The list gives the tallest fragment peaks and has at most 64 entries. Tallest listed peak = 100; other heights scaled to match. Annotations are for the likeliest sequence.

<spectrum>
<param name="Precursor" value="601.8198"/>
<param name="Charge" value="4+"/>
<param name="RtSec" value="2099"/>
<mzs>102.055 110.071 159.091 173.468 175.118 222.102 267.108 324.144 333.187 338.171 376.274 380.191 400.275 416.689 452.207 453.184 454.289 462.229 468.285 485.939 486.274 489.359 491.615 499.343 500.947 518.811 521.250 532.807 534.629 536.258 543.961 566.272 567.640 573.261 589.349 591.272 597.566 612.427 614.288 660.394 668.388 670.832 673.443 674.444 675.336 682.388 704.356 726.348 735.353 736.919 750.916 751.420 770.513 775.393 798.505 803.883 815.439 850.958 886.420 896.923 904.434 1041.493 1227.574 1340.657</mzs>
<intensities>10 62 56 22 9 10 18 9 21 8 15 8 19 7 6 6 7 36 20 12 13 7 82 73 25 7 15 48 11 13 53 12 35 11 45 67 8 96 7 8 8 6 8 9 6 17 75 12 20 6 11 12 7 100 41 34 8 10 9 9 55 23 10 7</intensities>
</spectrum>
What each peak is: y1 +R (175.118) | y3 +AS (333.187) | y4 +E (462.229) | y5 +E (591.272) | y6 +L (704.356) | y7 +A (775.393) | y8 +E (904.434) | y9 +H (1041.493) | y9++ (521.250) | y10 +W (1227.574) | y10++ (614.288) | y11 +L (1340.657) | y11++ (670.832) | y12++ +E (735.353) | y13++ +H (803.883) | y13+++ (536.258) | y14++ +W (896.923) | b2 +[+229.1629]-VA (400.275) | b3 +V (499.343) | b4 +L (612.427) | b5 +W (798.505) | b6++ +H (468.285) | b7++ +E (532.807) | b8++ +L (589.349) | b9++ +W (682.388) | b10++ +H (750.916) | b10+++ (500.947) | b11++ +E (815.439) | b11+++ (543.961) | b12++ +A (850.958) | b12+++ (567.640) | y5-H2O (573.261) | y8-H2O (886.420) | y12-H2O++ (726.348) | a5 (770.513) | parent-NH3++++ (597.566) | HE internal (267.108) | WH internal (324.144) | HEL internal (380.191) | WHE internal (453.184) | LWHE internal (566.272) | immonium E (102.055) | immonium H (110.071) | immonium W (159.091) | b10++ isotope (751.420)
Sequences that fit:
#1 [+229.1629]-VAVLWHELWHEALEEASR (high, 99%)
Modified residues: a TMT 6/10/11-plex tag on the N-terminus
Molecular formula: C108[13C]4H167N28[15N]O30
Matched intensity: 83%
Protein match: Serine/threonine-protein kinase TOR (CTHT_0046380, G0S9M0)
Stretches of unproven order: V1-A2, A16-S17

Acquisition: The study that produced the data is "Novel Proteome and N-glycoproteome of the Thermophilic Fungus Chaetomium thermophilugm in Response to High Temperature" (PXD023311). The sample was prepared from Thermochaetoides thermophila. The proteins were cleaved with trypsin. The peptide ions were fragmented by HCD; the mass spectrometer was Q Exactive Plus.